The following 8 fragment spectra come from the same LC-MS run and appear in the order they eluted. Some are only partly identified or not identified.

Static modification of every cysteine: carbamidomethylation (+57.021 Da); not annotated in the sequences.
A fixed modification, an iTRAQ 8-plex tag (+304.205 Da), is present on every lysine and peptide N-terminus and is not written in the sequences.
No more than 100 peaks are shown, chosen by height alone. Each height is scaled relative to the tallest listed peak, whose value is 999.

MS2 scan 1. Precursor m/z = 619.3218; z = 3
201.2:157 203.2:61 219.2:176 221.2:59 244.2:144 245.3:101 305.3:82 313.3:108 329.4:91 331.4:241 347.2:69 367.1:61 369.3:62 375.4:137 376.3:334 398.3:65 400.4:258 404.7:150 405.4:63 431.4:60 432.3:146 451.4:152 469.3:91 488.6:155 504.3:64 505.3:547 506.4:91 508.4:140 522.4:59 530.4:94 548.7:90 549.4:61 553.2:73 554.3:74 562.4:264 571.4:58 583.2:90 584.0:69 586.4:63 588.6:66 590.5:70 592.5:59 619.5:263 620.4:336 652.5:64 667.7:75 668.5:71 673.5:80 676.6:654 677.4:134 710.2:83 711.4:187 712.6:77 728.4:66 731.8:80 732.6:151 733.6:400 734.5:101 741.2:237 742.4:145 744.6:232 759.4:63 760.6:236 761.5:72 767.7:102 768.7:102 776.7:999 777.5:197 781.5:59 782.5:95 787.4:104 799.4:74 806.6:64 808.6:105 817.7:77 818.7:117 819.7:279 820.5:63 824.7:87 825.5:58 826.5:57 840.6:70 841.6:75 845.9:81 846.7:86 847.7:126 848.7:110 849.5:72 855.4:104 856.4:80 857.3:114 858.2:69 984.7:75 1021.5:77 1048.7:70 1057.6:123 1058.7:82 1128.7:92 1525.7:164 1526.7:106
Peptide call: AEPASPAEAPQGDRR (very strong)
Matched intensity: 33%
Order taken from the database: P3-A4, A7-E8, P10-D13
Matched peaks: y_2+ (331.4), y_6+ (728.4), y_7+ (799.4), y_7++ (400.4), y_10++ (548.7), y_11++ (592.5), y_13++ (676.6), y_14++ (741.2), b_1+ (376.3), b_2+ (505.3), b_4+ (673.5), b_5+ (760.6), b_6+ (857.3), b_8+ (1057.6), b_9+ (1128.7), b_13+ (1525.7), b_14++ (841.6), y_2-H2O+ (313.3), y_6-NH3+ (711.4), y_7-H2O+ (781.5), y_7-NH3+ (782.5), b_2+ 13C (506.4), y_6-NH3+ 13C (712.6), b_5+ 13C (761.5), b_6+ 13C (858.2), b_8+ 13C (1058.7), b_13+ 13C (1526.7)

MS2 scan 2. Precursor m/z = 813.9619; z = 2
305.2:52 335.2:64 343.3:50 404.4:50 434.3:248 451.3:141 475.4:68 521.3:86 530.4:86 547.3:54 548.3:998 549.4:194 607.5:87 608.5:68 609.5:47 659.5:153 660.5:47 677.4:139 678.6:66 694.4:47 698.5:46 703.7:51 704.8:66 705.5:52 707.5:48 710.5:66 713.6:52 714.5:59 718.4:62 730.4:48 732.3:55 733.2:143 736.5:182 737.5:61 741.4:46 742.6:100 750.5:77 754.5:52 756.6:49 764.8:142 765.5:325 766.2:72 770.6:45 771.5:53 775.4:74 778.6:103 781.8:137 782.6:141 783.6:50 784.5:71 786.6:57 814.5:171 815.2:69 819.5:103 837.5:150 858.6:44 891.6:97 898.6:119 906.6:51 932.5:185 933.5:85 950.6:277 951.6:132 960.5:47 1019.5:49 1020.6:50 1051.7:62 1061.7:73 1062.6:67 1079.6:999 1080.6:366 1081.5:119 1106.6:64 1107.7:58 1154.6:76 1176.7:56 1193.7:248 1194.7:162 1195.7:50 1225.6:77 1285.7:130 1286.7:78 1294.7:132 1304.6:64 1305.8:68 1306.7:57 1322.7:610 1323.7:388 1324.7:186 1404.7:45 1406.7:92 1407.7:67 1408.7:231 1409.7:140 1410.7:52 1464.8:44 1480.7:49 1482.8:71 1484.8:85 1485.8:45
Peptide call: ESSQTIEPK (very strong)
Matched intensity: 43%
Order taken from the database: none
Matched peaks: y_1+ (451.3), y_2+ (548.3), y_3+ (677.4), y_5+ (891.6), y_6+ (1019.5), y_7+ (1106.6), y_8+ (1193.7), b_1+ (434.3), b_2+ (521.3), b_4+ (736.5), b_5+ (837.5), b_6+ (950.6), b_7+ (1079.6), y_2-H2O+ (530.4), y_3-H2O+ (659.5), b_4-H2O+ (718.4), b_5-H2O+ (819.5), b_6-H2O+ (932.5), y_2+ 13C (549.4), b_4+ 13C (737.5), b_6+ 13C (951.6), b_7+ 13C (1080.6), y_8+ 13C (1194.7)

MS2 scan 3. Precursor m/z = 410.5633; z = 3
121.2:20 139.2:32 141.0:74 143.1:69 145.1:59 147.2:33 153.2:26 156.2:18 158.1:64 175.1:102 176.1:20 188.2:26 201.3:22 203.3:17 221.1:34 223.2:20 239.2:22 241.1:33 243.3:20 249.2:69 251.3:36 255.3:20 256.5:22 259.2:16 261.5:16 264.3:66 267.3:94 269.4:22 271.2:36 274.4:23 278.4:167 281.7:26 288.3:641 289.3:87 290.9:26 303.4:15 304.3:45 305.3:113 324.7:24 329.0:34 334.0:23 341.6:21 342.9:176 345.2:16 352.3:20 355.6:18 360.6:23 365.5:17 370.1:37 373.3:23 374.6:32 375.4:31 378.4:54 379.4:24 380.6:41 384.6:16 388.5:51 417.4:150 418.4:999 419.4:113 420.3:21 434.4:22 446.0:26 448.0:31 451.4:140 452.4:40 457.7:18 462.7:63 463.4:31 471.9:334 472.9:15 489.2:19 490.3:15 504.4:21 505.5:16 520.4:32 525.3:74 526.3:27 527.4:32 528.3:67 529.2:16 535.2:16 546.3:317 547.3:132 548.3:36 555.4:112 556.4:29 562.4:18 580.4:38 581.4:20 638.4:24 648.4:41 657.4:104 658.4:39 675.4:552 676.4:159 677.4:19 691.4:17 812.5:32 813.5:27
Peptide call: LHEEELR (weak); or IHEEEIR (very weak)
Matched peaks for the leading candidate: y_1+ (175.1), y_2+ (288.3), y_3+ (417.4), y_4+ (546.3), y_5+ (675.4), y_6+ (812.5), b_1+ (418.4), b_2+ (555.4), b_2++ (278.4), b_3++ (342.9), b_5++ (471.9), y_5-H2O+ (657.4), a_2+ (527.4), b_1+ 13C (419.4), y_4+ 13C (547.3), b_2+ 13C (556.4), y_5+ 13C (676.4)

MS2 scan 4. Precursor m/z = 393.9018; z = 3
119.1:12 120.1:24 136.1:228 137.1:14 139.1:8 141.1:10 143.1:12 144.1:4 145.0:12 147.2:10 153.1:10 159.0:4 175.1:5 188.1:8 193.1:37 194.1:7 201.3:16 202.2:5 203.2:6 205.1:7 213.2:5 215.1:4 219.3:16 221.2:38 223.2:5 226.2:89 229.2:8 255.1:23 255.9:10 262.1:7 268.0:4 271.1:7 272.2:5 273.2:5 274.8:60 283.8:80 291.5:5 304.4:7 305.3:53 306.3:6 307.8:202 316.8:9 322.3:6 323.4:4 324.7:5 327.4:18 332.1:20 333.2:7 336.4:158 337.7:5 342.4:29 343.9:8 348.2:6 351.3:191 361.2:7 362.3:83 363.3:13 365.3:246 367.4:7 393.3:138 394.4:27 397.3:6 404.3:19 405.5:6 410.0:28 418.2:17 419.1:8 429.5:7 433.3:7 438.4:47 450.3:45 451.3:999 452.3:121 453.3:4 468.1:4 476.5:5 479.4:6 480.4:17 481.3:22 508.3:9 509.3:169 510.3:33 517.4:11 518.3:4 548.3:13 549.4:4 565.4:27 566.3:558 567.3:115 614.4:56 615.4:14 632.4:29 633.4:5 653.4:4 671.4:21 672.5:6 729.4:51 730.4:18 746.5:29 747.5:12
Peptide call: unassigned

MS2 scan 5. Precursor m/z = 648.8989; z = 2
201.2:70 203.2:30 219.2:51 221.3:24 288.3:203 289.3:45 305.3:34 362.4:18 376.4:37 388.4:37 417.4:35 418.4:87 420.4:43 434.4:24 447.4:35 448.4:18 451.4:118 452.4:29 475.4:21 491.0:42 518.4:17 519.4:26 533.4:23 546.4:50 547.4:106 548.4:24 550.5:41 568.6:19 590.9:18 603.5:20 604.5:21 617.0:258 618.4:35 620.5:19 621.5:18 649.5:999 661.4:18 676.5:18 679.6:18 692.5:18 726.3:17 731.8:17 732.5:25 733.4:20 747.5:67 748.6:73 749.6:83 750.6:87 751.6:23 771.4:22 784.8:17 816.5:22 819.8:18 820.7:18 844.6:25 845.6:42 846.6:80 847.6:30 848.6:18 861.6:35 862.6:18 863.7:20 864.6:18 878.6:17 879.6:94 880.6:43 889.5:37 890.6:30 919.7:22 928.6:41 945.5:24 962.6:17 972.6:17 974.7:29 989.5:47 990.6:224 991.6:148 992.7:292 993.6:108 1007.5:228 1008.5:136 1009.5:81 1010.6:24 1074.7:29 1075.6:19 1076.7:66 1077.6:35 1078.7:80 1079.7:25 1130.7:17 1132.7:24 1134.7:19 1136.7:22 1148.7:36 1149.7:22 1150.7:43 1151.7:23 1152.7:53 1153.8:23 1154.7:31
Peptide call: no confident match

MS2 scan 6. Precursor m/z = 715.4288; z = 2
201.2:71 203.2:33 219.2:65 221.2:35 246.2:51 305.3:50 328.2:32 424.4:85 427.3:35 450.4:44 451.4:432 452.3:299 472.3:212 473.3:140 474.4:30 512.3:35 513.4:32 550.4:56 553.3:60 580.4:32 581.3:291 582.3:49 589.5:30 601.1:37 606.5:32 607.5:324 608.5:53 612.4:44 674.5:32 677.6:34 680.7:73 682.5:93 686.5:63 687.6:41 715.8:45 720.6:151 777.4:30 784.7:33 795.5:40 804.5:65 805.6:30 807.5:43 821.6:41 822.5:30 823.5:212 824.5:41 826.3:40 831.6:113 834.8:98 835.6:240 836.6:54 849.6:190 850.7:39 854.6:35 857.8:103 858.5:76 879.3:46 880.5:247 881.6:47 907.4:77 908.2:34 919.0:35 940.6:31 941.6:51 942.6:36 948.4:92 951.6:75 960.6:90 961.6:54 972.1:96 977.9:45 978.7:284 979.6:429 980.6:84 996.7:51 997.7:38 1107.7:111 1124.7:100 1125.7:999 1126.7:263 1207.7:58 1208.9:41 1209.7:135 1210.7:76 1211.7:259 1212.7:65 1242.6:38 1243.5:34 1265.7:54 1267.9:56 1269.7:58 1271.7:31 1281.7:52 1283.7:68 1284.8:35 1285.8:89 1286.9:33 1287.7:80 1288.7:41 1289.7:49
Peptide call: FEELGVK (very strong)
Matched intensity: 40%
Order taken from the database: none
Matched peaks: y_1+ (451.4), y_2+ (550.4), y_3+ (607.5), y_4+ (720.6), y_5+ (849.6), y_6+ (978.7), b_1+ (452.3), b_2+ (581.3), b_4+ (823.5), b_5+ (880.5), b_6+ (979.6), y_5-H2O+ (831.6), y_6-H2O+ (960.6), a_1+ (424.4), a_2+ (553.3), a_3+ (682.5), a_4+ (795.5), a_6+ (951.6), b_2+ 13C (582.3), y_3+ 13C (608.5), b_4+ 13C (824.5), y_5+ 13C (850.7), b_5+ 13C (881.6), b_6+ 13C (980.6)

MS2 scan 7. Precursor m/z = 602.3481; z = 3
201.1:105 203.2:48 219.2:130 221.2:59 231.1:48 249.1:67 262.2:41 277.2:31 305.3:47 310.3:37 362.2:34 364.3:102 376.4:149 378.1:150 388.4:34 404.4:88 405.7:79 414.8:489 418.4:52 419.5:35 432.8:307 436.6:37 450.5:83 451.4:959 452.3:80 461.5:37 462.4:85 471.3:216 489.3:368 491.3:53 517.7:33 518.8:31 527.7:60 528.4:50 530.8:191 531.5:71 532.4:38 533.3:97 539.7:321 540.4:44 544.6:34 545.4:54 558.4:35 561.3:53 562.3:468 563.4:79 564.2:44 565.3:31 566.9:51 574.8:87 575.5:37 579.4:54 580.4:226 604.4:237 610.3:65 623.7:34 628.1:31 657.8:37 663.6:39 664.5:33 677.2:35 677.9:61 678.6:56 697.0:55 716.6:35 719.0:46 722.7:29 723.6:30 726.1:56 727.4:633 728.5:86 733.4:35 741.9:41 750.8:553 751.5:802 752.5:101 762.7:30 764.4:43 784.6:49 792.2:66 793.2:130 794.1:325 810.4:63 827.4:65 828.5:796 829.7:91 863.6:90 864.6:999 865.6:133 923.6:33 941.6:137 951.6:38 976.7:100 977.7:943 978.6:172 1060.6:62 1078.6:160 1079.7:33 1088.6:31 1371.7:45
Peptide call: VEAFLITM[+15.9949]EK (very strong)
Matched intensity: 64%
Order taken from the database: none
Matched peaks: y_1+ (451.4), y_2+ (580.4), y_3+ (727.4), y_3++ (364.3), y_4+ (828.5), y_4++ (414.8), y_5+ (941.6), y_5++ (471.3), b_1+ (404.4), b_2+ (533.3), b_3+ (604.4), b_4+ (751.5), b_5+ (864.6), b_5++ (432.8), b_6+ (977.7), b_6++ (489.3), b_7+ (1078.6), b_7++ (539.7), b_9++ (677.9), y_5-H2O+ (923.6), y_5-H2O++ (462.4), b_4-H2O+ (733.4), b_7-H2O+ (1060.6), a_1+ (376.4), y_1+ 13C (452.3), y_3+ 13C (728.5), b_4+ 13C (752.5), b_5+ 13C (865.6), b_6+ 13C (978.6), b_7+ 13C (1079.7)

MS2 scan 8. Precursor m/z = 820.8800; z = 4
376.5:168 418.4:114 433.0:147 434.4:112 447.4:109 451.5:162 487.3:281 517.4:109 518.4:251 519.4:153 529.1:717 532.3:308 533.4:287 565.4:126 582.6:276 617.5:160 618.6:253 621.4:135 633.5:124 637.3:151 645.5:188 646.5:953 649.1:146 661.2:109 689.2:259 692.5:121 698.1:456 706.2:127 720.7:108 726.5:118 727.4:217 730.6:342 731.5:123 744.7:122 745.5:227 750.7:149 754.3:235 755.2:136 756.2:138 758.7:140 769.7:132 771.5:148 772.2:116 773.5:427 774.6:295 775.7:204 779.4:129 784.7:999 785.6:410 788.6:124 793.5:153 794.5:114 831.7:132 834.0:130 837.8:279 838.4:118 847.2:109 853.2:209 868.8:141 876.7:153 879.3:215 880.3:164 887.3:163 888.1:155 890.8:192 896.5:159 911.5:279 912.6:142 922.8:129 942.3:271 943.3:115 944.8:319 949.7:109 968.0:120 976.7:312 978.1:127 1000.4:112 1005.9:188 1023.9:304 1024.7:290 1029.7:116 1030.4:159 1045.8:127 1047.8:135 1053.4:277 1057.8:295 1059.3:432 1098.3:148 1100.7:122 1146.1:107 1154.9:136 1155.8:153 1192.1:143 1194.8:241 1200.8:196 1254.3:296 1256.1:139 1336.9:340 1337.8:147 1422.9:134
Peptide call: unknown

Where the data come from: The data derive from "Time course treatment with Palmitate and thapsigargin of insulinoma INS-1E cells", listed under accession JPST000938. Sample source (organism): Rattus rattus. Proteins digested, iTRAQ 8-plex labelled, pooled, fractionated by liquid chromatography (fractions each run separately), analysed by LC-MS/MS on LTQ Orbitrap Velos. Sample details: material: INS-1E insulinoma cells; strain: INS-1E. The peptides come from proteins digested with trypsin. The mass spectrometer used was LTQ Orbitrap Velos, with CID as the fragmentation method. The fragment scans are low resolution (about ±0.5 m/z).